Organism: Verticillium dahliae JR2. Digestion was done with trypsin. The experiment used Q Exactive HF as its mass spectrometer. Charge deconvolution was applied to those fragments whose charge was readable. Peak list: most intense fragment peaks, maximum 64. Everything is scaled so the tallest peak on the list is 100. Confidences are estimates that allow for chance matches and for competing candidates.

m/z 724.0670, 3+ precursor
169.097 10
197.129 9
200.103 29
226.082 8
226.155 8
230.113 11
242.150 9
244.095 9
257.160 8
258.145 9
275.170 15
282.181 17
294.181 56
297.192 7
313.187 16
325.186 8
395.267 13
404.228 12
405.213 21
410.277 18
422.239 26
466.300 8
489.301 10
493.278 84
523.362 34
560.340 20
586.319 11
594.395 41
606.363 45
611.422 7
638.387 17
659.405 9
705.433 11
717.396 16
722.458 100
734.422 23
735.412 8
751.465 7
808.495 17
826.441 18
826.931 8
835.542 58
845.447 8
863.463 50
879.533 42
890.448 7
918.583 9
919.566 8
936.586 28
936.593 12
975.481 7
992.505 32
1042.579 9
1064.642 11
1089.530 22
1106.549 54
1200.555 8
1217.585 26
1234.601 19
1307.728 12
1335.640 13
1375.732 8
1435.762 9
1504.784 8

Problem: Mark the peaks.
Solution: 294.18 is y2+ +FK, 422.24 is y3+ +Q, 493.28 is y4+ +A, 606.36 is y5+ +I, 734.42 is y6+ +Q, 863.46 is y7+ +E, 992.51 is y8+ +E, 1106.55 is y9+ +N, 1234.60 is y10+ +Q, 1335.64 is y11+ +T, 226.16 is b2+ +KP, 297.19 is b3+ +A, 410.28 is b4+ +L, 523.36 is b5+ +L, 594.40 is b6+ +A, 722.46 is b7+ +Q, 835.54 is b8+ +L, 936.59 is b9+ +T, 1064.64 is b10+ +Q, 1307.73 is b12+ +NE, 404.23 is y3-H2O+, 405.21 is y3-NH3+, 717.40 is y6-NH3+, 845.45 is y7-H2O+, 975.48 is y8-NH3+, 1089.53 is y9-NH3+, 1217.59 is y10-NH3+, 197.13 is b4-NH3++, 705.43 is b7-NH3+, 918.58 is b9-H2O+, 919.57 is b9-NH3+, 169.10 is int PA, 200.10 is int AQ, 226.08 is int NE-H2O, 230.11 is int TQ, 242.15 is int QL, 244.10 is int NE, 282.18 is int PAL, 313.19 is int LAQ, 395.27 is int PALL, 466.30 is int PALLA

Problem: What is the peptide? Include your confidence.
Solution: KPALLAQLTQNEEQIAQFK, 0.99